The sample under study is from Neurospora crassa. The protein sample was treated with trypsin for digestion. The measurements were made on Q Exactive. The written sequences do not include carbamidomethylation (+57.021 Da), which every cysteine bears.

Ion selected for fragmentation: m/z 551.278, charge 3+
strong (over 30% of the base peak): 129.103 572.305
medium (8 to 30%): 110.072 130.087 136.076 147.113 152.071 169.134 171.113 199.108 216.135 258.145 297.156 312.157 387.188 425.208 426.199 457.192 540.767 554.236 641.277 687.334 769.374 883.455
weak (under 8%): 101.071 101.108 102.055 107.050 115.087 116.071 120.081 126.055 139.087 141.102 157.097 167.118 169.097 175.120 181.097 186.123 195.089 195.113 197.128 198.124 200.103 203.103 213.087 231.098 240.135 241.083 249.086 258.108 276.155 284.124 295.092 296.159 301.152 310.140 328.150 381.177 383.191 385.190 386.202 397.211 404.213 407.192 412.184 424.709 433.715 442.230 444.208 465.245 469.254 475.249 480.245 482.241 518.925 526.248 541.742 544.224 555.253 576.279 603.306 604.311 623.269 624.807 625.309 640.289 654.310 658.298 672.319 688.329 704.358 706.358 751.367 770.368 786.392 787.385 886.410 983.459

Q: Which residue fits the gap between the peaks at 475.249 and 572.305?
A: Observed 97.056, residue mass 97.053, matched to proline (P).

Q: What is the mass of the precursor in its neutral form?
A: 1650.812 Da = 3 × (m/z − 1.00728).

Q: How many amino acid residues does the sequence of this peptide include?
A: 15 residues in total.

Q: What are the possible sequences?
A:
- PPTEESKPVDPAQEK (almost certain)

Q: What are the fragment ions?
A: Imm-Q at 101.071 | Imm-K at 101.108 | Imm-E at 102.055 | y1-H2O at 129.103 | y1-NH3 at 130.087 | y1 at 147.113 | a2 at 167.118 | b2 at 195.113 | y2-H2O at 258.145 | y2 at 276.155 | internal DPA at 284.124 | b3 at 296.159 | internal PAQ at 297.156 | internal PTE-H2O at 310.140 | internal PVD at 312.157 | internal PTE at 328.150 | internal VDPA at 383.191 | b7 2+ at 385.190 | y3-H2O at 386.202 | y3-NH3 at 387.188 | a4 at 397.211 | y3 at 404.213 | b4-H2O at 407.192 | internal DPAQ at 412.184 | b8-H2O 2+ at 424.709 | b4 at 425.208 | internal PAQE at 426.199 | b8 2+ at 433.715 | y8 2+ at 442.230 | internal PTEE at 457.192 | y4 at 475.249 | internal PVDPA at 480.245 | y14 3+ at 518.925 | a5 at 526.248 | b10 2+ at 540.767 | internal PTEES at 544.224 | b5 at 554.236 | y5 at 572.305 | b6-H2O at 623.269 | b12 2+ at 624.807 | b12 2+ 13C at 625.309 | b6 at 641.277 | internal PTEESK at 672.319 | y6 at 687.334 | b7-H2O at 751.367 | b7 at 769.374 | y7 at 786.392 | y8 at 883.455